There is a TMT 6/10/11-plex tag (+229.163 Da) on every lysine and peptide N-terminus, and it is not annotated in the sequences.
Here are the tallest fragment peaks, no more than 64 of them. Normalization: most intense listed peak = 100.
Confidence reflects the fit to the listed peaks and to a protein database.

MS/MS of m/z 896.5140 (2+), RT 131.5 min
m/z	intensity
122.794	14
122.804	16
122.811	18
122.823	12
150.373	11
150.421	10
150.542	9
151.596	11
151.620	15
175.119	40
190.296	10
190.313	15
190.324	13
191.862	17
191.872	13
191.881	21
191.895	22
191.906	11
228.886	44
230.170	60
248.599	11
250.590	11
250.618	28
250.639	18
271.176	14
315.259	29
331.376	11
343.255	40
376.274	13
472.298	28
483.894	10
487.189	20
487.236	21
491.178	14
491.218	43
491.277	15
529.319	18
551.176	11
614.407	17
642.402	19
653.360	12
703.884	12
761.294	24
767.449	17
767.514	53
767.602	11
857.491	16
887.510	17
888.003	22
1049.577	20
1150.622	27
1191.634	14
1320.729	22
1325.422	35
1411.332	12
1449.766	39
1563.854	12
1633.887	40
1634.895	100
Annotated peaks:
| m/z | ion |
|---|---|
| 230.170 | cleaved tag |
| 343.255 | b1 |
| 175.119 | y1 |
| 1449.766 | y14 |
| 315.259 | a1 |
| 472.298 | b2 |
| 1150.622 | y11 |
| 1320.729 | y13 |
| 888.003 | p-NH3^2+ |
| 1049.577 | y10 |
| 642.402 | b4 |
| 529.319 | b3 |
| 887.510 | p-H2O^2+ |
| 614.407 | a4 |
| 857.491 | b7 |
| 271.176 | y2-NH3 |
Matches:
1) IEGLTGGYGNLTVLR, firm, 99%
Mods: only the fixed ones | Formula: C77[13C]4H135N20[15N]O24 | Monoisotopic mass: 1791.0093 Da | Mass error: +2.3 ppm | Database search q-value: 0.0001 | Residues the ladder does not order: Y8-L14

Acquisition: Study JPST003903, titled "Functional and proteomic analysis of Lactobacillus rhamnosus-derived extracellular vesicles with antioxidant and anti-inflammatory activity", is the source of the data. In terms of species, the sample is from Lacticaseibacillus rhamnosus. Digestion enzyme: trypsin. Ions fragmented via HCD.